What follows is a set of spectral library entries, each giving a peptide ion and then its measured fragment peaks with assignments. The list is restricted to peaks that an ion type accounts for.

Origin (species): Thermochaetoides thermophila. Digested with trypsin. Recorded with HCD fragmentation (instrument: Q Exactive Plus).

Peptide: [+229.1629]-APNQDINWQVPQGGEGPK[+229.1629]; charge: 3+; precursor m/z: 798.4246
• mz:159.091 ab:25 (imm W)
• mz:226.118 ab:11 (int PQ)
• mz:230.170 ab:12 (whole tag)
• mz:301.206 ab:9 (b1)
• mz:315.145 ab:5 (int WQ)
• mz:376.274 ab:7 (y1)
• mz:473.327 ab:15 (y2)
• mz:491.265 ab:5 (y8-NH3²⁺)
• mz:499.776 ab:29 (y8²⁺)
• mz:530.349 ab:25 (y3)
• mz:659.392 ab:5 (y4)
• mz:716.414 ab:9 (y5)
• mz:755.387 ab:41 (b5)
• mz:773.434 ab:36 (y6)
• mz:868.472 ab:24 (b6)
• mz:901.490 ab:7 (y7)
• mz:980.536 ab:5 (y8-H2O)
• mz:981.521 ab:6 (y8-NH3)
• mz:982.514 ab:55 (b7)
• mz:998.545 ab:100 (y8)
• mz:1097.610 ab:10 (y9)
• mz:1168.591 ab:14 (b8)
• mz:1296.652 ab:18 (b9)
• mz:1395.720 ab:10 (b10)
ID confidence: very high

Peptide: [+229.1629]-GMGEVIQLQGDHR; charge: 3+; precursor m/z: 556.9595
• mz:175.119 ab:8 (y1)
• mz:230.169 ab:13 (whole tag)
• mz:242.149 ab:10 (int IQ)
• mz:312.177 ab:55 (y2)
• mz:418.703 ab:6 (y7-NH3²⁺)
• mz:475.252 ab:6 (b3)
• mz:484.225 ab:17 (y4)
• mz:576.298 ab:9 (a4)
• mz:595.259 ab:5 (y5-NH3)
• mz:604.294 ab:83 (b4)
• mz:612.283 ab:27 (y5)
• mz:675.366 ab:15 (a5)
• mz:703.363 ab:100 (b5)
• mz:725.367 ab:34 (y6)
• mz:816.447 ab:31 (b6)
• mz:835.418 ab:6 (y7-H2O)
• mz:836.401 ab:16 (y7-NH3)
• mz:853.425 ab:32 (y7)
• mz:944.505 ab:18 (b7)
• mz:966.508 ab:6 (y8)
ID confidence: very high

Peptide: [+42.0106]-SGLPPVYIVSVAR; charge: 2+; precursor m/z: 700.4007
• mz:169.060 ab:7 (b2-H2O)
• mz:169.133 ab:11 (int PV-CO)
• mz:175.119 ab:6 (y1)
• mz:187.071 ab:2 (b2)
• mz:195.112 ab:3 (int PP)
• mz:197.128 ab:9 (int PV)
• mz:272.160 ab:12 (a3)
• mz:294.180 ab:8 (int PPV)
• mz:300.154 ab:7 (b3)
• mz:360.191 ab:7 (int PVY)
• mz:432.255 ab:7 (y4)
• mz:457.243 ab:6 (int PPVY)
• mz:473.273 ab:3 (int PVYI)
• mz:502.299 ab:13 (y9²⁺)
• mz:531.324 ab:14 (y5)
• mz:550.826 ab:65 (y10²⁺)
• mz:570.328 ab:5 (int PPVYI)
• mz:644.408 ab:16 (y6)
• mz:669.397 ab:4 (int PPVYIV)
• mz:807.471 ab:43 (y7)
• mz:906.539 ab:18 (y8)
• mz:1003.592 ab:50 (y9)
• mz:1082.635 ab:3 (y10-H2O)
• mz:1083.622 ab:6 (y10-NH3)
• mz:1100.644 ab:100 (y10)
ID confidence: very high